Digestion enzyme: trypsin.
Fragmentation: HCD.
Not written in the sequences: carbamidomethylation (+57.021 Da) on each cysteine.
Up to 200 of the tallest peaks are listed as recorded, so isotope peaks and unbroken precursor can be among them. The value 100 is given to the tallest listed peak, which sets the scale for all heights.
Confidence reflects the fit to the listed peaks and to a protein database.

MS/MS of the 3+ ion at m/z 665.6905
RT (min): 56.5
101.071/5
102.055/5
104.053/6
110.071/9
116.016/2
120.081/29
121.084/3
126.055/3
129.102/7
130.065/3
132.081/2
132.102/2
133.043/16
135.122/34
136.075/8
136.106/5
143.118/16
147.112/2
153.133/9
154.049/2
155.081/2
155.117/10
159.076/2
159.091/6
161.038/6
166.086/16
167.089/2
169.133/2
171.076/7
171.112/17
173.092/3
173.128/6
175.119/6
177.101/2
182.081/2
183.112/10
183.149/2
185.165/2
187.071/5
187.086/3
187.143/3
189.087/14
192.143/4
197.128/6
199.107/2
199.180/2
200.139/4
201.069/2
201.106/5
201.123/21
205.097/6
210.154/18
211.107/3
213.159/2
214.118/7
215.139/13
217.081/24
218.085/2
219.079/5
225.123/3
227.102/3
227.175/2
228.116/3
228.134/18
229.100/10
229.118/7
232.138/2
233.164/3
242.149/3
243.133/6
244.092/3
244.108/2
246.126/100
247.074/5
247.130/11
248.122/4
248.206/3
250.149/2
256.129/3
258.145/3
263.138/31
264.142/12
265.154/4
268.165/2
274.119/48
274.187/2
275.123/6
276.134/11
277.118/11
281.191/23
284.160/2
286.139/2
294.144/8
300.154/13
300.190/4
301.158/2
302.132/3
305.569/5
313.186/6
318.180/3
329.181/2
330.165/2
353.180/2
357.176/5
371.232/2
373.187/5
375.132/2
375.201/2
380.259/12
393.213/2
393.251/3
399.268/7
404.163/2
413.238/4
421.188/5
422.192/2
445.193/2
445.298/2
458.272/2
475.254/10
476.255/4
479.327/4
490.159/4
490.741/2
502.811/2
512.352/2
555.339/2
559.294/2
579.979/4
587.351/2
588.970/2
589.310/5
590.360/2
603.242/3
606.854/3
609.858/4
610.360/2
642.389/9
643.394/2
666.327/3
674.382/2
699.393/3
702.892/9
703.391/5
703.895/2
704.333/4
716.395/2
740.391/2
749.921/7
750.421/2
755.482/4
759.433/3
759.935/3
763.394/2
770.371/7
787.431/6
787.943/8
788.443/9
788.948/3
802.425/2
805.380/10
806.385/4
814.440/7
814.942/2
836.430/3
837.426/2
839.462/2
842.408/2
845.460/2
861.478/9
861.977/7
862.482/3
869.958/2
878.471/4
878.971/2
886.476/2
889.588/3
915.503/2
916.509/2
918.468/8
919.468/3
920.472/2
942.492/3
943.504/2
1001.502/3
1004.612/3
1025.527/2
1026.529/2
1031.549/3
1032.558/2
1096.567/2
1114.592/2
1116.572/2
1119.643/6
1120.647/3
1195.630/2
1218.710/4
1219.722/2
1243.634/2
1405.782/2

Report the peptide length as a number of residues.
A total of 18 residues.

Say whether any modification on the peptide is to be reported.
Yes. Reportable: a heavy SILAC label on K11 and a heavy SILAC label on K18.

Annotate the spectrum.
153.133  y1 +K[Label:13C(6)]
210.154  y2 +G
281.191  y3 +A
380.259  y4 +V
479.327  y5 +V
642.389  y6 +Y
889.588  y8 +K[Label:13C(6)]I
445.298  y8^2+
1004.612  y9 +D
502.811  y9^2+
1119.643  y10 +D
1218.710  y11 +V
609.858  y11^2+
674.382  y12^2+ +E
702.892  y13^2+ +G
759.433  y14^2+ +L
787.943  y15^2+ +G
861.478  y16^2+ +F
274.119  b2 +CL
421.188  b3 +F
135.122  y1-H2O
136.106  y1-NH3
192.143  y2-H2O
313.186  y6-NH3^2+
133.043  a1
246.126  a2
228.134  int(GLG)
286.139  int(GEV)
300.154  int(LGE)
318.180  int(LFG)
357.176  int(GLGE)
375.201  int(FGLG)
102.055  imm(E)
120.081  imm(F)
136.075  imm(Y)
121.084  imm(F) 13C
247.130  a2 13C
275.123  b2 13C
301.158  int(LGE) 13C
422.192  b3 13C
610.360  y11^2+ 13C
643.394  y6 13C
703.391  y13^2+ 13C
703.895  y13^2+ 13C2
759.935  y14^2+ 13C
788.443  y15^2+ 13C
788.948  y15^2+ 13C2
861.977  y16^2+ 13C
862.482  y16^2+ 13C2
1120.647  y10 13C
1219.722  y11 13C

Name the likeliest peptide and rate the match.
  CLFGLGEVDDK[Label:13C(6)]IYVVAGK[Label:13C(6)] 0.99

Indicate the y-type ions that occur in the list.
y1, y2, y3, y4, y5, y6, y8, y9, y10, y11, y12, y13, y14, y15 and y16.

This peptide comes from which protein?
Kelch-like protein 41 (Klhl41, A2AUC9), residues 389 to 406.

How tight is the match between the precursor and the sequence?
The mass error is -4.5 ppm, as the calculated m/z is 665.6935.

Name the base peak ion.
The identity of the m/z 246.126 peak is a2: the first 2 residues (CL), charge 1+, minus CO.